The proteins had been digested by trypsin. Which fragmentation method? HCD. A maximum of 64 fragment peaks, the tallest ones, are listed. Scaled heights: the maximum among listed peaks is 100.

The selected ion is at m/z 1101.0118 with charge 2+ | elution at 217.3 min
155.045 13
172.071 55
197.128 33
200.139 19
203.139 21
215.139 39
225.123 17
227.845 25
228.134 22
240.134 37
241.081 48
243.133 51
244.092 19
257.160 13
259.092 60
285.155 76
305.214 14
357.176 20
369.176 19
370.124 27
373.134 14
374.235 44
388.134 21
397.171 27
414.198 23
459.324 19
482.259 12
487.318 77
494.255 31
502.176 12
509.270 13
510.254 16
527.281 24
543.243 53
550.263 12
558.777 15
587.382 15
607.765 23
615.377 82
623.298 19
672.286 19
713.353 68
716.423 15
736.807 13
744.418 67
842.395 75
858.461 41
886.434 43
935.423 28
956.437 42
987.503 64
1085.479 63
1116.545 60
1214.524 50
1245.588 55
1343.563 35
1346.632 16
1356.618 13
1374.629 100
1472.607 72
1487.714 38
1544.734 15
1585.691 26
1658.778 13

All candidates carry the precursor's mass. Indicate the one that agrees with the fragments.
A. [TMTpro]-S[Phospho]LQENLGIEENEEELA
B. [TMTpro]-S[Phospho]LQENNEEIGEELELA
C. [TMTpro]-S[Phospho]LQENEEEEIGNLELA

Candidate C, [TMTpro]-S[Phospho]LQENEEEEIGNLELA. b and y ions matched to peaks: 5 for A, 5 for B and 13 for C.

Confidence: secure
Annotation: 172.071 -> int. GN, 200.139 -> int. NL-CO, 203.139 -> y2, 215.139 -> int. EI-CO, 225.123 -> int. EI-H2O, 228.134 -> int. NL, 241.081 -> int. EE-H2O, 243.133 -> int. EI, 244.092 -> int. EN, 259.092 -> int. EE, 285.155 -> int. IGN, 305.214 -> whole tag, 357.176 -> int. NLE, 370.124 -> int. EEE-H2O, 373.134 -> int. ENE, 388.134 -> int. EEE, 414.198 -> int. EIGN, 487.318 -> b2-H3PO4, 502.176 -> int. ENEE, 615.377 -> b3-H3PO4, 713.353 -> b3, 744.418 -> b4-H3PO4, 842.395 -> b4, 858.461 -> y8, 956.437 -> b5, 987.503 -> y9, 1085.479 -> b6, 1116.545 -> y10, 1214.524 -> b7, 1245.588 -> y11, 1343.563 -> b8, 1374.629 -> b9-H3PO4, 1472.607 -> b9, 1487.714 -> b10-H3PO4, 1544.734 -> b11-H3PO4, 1585.691 -> b10, 1658.778 -> b12-H3PO4